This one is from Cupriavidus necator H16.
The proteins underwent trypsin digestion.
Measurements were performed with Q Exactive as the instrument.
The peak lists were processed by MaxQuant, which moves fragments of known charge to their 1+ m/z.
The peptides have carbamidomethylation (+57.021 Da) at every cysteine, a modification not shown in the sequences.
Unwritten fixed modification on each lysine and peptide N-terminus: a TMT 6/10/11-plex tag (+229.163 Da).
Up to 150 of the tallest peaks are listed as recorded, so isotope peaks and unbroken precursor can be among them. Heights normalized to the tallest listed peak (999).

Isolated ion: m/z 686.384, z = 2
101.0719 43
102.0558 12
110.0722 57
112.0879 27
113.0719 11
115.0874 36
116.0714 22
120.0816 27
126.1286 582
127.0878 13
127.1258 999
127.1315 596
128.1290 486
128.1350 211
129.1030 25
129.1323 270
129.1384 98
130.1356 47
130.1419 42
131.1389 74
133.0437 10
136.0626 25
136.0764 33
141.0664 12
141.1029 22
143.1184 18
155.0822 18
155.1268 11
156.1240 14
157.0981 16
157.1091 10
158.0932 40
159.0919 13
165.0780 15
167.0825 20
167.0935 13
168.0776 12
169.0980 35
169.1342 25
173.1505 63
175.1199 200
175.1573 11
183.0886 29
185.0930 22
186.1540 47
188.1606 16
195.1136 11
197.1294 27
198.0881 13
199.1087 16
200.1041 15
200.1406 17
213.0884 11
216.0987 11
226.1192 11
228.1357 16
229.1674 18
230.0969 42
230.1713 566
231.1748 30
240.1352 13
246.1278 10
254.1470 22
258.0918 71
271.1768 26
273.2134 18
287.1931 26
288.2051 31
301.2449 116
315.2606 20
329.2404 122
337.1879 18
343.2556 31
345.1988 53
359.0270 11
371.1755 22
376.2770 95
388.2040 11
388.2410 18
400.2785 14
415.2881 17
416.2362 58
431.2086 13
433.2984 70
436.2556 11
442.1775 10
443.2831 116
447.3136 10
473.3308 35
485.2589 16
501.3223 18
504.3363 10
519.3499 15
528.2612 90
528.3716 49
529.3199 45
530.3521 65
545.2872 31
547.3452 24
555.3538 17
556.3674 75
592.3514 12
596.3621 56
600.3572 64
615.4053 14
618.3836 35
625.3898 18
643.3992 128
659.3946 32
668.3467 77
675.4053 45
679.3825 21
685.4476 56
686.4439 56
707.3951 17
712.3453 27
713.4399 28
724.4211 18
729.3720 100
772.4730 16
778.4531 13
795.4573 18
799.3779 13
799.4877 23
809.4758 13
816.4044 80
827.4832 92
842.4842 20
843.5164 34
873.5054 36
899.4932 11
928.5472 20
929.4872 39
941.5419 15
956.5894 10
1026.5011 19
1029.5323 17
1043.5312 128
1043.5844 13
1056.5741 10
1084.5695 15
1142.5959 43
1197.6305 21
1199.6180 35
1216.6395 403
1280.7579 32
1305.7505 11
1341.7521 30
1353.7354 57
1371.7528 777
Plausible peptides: {"VNLSPSPCLR": 0.99}
Calculated monoisotopic mass: 1370.7543 Da
Intensity explained: 59%
Cleavages seen: 7 of 9
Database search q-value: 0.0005
From protein: Lrp/AsnC family transcriptional regulator (H16_A3530, Q0K5Y2)
Protein positions: 32-41
Stretches of unproven order: P5-S6, P7-C8
What each peak is:
ion	m/z
y1+ +R	175.12
y2+ +L	288.21
y4+ +PC	545.29
y6+ +PS	729.37
y7+ +S	816.40
y8+ +L	929.49
y9+ +N	1043.53
b1+ +V	329.24
b2+ +N	443.28
b3+ +L	556.37
b4+ +S	643.40
b6+ +PS	827.48
b8+ +PC	1084.57
y1-H2O+	157.11
y1-NH3+	158.09
y2-NH3+	271.18
y3-NH3+	431.21
y4-NH3+	528.26
y6-NH3+	712.35
y7-NH3+	799.38
y9-NH3+	1026.50
b4-H2O+	625.39
b6-H2O+	809.48
a1+	301.24
a2+	415.29
a3+	528.37
a4+	615.41
a6+	799.49
a8+	1056.57
internal PCL	371.18
internal PSPC	442.18
imm(R-NH3)	112.09
imm(C(cam))	133.04
tag ion	230.17
reporter	126.13
reporter	127.13
reporter	127.13
reporter	128.13
reporter	128.14
reporter	129.13
reporter	129.14
reporter	130.14
reporter	130.14
reporter	131.14
tag ion M+1	231.17